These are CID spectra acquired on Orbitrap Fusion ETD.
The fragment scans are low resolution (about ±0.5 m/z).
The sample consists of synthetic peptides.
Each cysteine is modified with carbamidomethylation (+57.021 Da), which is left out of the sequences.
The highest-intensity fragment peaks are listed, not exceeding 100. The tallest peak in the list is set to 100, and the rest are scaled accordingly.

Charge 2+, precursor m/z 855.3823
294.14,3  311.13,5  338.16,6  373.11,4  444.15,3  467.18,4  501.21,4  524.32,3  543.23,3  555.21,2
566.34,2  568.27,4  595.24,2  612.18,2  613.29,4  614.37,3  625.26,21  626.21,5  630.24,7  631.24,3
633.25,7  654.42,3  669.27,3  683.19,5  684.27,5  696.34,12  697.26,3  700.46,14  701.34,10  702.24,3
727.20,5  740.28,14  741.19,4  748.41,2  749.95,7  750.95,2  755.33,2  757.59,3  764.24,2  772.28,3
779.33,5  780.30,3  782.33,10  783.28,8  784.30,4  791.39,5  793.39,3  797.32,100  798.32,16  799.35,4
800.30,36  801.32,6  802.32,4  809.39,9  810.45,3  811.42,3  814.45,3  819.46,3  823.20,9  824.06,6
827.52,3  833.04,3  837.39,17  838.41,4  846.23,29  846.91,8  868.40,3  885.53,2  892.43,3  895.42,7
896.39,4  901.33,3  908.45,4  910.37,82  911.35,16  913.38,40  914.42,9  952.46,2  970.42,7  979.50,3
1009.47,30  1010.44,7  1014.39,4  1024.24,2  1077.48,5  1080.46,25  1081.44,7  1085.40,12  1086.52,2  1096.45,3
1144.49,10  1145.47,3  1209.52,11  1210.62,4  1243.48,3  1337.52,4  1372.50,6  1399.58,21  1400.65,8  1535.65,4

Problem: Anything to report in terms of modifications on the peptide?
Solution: None.

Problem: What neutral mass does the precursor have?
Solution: Neutral mass = 2 × (m/z − 1.00728) = 1708.750 Da.

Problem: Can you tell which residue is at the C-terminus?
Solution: R = arginine.

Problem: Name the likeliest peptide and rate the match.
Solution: QEDQEAVLGDGTEYR
Confidence in the match: confident

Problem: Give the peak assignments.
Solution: 338.16 [y2+], 467.18 [y3+], 568.27 [y4+], 625.26 [y5+], 740.28 [y6+], 797.32 [y7+], 910.37 [y8+], 1009.47 [y9+], 1080.46 [y10+], 1209.52 [y11+], 1337.52 [y12+], 669.27 [y12++], 373.11 [b3+], 501.21 [b4+], 630.24 [b5+], 800.30 [b7+], 913.38 [b8+], 970.42 [b9+], 1085.40 [b10+], 1243.48 [b12+], 1372.50 [b13+], 1535.65 [b14+], 779.33 [y7-H2O+], 892.43 [y8-H2O+], 612.18 [b5-H2O+], 683.19 [b6-H2O+], 684.27 [b6-NH3+], 782.33 [b7-H2O+], 895.42 [b8-H2O+], 952.46 [b9-H2O+], 772.28 [a7+], 846.23 [p-H2O++], 626.21 [y5+ 13C], 631.24 [b5+ 13C], 741.19 [y6+ 13C], 798.32 [y7+ 13C], 801.32 [b7+ 13C], 911.35 [y8+ 13C], 914.42 [b8+ 13C], 1010.44 [y9+ 13C], 1081.44 [y10+ 13C], 1086.52 [b10+ 13C], 1210.62 [y11+ 13C]

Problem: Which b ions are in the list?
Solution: b3, b4, b5, b7, b8, b9, b10, b12, b13 and b14.

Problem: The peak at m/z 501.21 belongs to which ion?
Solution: m/z 501.21 = b4+; the first 4 residues (QEDQ), charge 1+.

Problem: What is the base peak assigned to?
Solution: That's y7+ at m/z 797.32, in other words the last 7 residues (GDGTEYR), charge 1+.